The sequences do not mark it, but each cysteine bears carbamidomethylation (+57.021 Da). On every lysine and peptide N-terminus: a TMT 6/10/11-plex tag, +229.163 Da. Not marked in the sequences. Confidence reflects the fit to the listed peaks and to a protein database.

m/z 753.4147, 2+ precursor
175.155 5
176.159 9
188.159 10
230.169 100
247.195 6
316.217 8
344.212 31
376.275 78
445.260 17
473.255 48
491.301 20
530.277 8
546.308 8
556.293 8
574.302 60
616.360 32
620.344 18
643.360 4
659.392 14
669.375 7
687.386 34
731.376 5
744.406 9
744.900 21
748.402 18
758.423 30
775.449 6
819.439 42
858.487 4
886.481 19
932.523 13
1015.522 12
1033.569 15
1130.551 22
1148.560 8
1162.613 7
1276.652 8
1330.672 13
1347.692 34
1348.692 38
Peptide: NETIAQEDK
Posterior probability: 99%
Modifications: only the fixed ones
Matched intensity: 79%
Bonds covered: 8 of 8
Protein: Nuclear pore complex protein Nup133 (NUP133, Q8WUM0)
Protein positions: 510-518
Stretches of unproven order: none
Matched peaks: 230.169 -> cleaved tag | 316.217 -> a1+ | 344.212 -> b1+ | 376.275 -> y1+ | 445.260 -> a2+ | 473.255 -> b2+ | 491.301 -> y2+ | 546.308 -> a3+ | 556.293 -> b3-H2O+ | 574.302 -> b3+ | 620.344 -> y3+ | 659.392 -> a4+ | 669.375 -> b4-H2O+ | 687.386 -> b4+ | 731.376 -> y4-NH3+ | 744.406 -> precursor-H2O++ | 744.900 -> precursor-NH3++ | 748.402 -> y4+ | 758.423 -> b5+ | 819.439 -> y5+ | 858.487 -> a6+ | 886.481 -> b6+ | 932.523 -> y6+ | 1015.522 -> b7+ | 1033.569 -> y7+ | 1130.551 -> b8+ | 1162.613 -> y8+

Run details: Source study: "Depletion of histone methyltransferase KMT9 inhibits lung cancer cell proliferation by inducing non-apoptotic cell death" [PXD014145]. In terms of species, the sample is from Homo sapiens. Sample conditions: strain: A549; material: cells; time: 3 days after transfection; medium: DMEM with 10% fetal calf serum; mixed conditions: siControl and siKMT9alpha knock-down, 4 replicates each. Enzyme: trypsin. Fragment spectra were generated by HCD and measured on Q Exactive.